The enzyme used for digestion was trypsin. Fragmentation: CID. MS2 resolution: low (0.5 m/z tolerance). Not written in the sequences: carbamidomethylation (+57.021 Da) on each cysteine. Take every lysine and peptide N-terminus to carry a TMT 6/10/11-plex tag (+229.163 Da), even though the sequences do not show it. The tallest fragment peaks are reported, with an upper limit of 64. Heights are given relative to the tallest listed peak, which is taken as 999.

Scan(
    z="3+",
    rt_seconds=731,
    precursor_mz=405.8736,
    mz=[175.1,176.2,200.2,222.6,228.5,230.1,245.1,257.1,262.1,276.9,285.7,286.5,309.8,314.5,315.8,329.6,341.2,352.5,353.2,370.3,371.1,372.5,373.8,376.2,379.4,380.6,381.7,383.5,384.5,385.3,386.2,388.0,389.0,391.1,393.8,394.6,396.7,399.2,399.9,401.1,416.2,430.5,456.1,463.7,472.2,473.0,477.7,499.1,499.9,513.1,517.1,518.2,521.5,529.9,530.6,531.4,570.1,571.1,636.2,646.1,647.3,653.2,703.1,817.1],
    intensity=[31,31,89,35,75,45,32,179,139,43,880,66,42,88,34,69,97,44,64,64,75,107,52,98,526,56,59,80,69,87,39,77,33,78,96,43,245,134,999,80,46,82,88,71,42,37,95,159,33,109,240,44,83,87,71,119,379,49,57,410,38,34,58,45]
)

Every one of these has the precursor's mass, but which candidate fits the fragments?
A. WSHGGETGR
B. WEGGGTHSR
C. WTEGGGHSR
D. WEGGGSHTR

Option C. Matched b and y ions: 4 for A, 10 for B, 18 for C and 5 for D.

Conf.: very strong, 99%
Assignments:
* 175.1 = y1
* 200.2 = y3(2+)
* 228.5 = y4(2+)
* 257.1 = y5(2+)
* 262.1 = y2
* 285.7 = y6(2+)
* 341.2 = y7-H2O(2+)
* 399.2 = y3
* 399.9 = parent-H2O(3+)
* 416.2 = b1
* 456.1 = y4
* 477.7 = b7(2+)
* 499.1 = b2-H2O
* 499.9 = b2-H2O+i
* 513.1 = y5
* 517.1 = b2
* 518.2 = b2+i
* 521.5 = b8(2+)
* 570.1 = y6
* 571.1 = y6+i
* 646.1 = b3
* 647.3 = b3+i